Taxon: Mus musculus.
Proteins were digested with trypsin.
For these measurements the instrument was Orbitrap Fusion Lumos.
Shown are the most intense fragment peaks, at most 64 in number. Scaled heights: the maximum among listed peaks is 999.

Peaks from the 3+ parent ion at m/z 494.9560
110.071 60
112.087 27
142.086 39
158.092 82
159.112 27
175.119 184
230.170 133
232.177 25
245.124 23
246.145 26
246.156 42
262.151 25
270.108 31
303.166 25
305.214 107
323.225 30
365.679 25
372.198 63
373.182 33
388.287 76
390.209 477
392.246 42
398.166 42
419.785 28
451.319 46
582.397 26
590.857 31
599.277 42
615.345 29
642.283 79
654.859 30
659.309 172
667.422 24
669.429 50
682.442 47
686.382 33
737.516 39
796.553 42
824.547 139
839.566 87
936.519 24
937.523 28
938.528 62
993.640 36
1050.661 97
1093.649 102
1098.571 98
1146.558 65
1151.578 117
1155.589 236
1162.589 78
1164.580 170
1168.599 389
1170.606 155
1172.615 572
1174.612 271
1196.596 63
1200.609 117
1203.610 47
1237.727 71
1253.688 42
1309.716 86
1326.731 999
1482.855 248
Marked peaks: y1+ +R 175.119; y2+ +S 262.151; y3+ +Q 390.209; y6+ +PGD 659.309; b1+ +[+304.2071]-S 392.246; b2+ +K[+304.2071] 824.547; b5+ +PGD 1093.649; y1-NH3+ 158.092; y2-NH3+ 245.124; y3-H2O+ 372.198; y3-NH3+ 373.182; y6-NH3+ 642.283; a2+ 796.553; p+ 1482.855; int(PGD) 270.108; int(PGDQ) 398.166; imm(R-NH3) 112.087; tag ion 305.214
Matches:
- [+304.2071]-SK[+304.2071]PGDQSR (prob. 99%)
Modifications: a TMTpro tag on the N-terminus and a TMTpro tag on K2 | Monoisotopic mass: 1481.8447 Da | Explained intensity: 28% | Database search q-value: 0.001 | Protein match: Lipase maturation factor 2 (Lmf2, Q8C3X8) | Precursor neutral mass: 1481.846 Da | Specificity: one end was not made by the enzyme | Stretches of unproven order: P3-D5